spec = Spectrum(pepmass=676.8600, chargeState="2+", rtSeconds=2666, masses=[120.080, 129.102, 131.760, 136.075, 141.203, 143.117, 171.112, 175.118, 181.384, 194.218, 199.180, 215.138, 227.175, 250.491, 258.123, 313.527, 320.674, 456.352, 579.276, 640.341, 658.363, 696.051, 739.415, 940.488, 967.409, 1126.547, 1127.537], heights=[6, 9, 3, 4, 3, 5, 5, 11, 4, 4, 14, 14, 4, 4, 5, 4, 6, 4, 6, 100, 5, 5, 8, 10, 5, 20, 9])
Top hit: LLGENSVPPSPSR
Reliability: probable
Modifications: none
Calculated mass: 1351.7096 Da
Share of listed intensity explained: 66%
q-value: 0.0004
Protein match: Transmembrane protein 176B (TMEM176B, Q3YBM2)
Residues: 249-261
Organism: Homo sapiens
Order not shown by the fragments: G3-E4, N5-S6, P8-S12
Peak assignments:
  143.12 LG-CO internal
  171.11 LG internal
  175.12 y1
  199.18 a2
  227.18 b2
  320.67 y6^2
  640.34 y6
  739.42 y7
  940.49 y9
  1126.55 y11

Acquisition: Sample species: Homo sapiens. Sample details: material: retinal pigment epithelium, organelle-enriched fraction; clinical group: early AMD (Minnesota Grading System stage 2). Proteins were digested with trypsin. Instrument of acquisition: Orbitrap Fusion Lumos.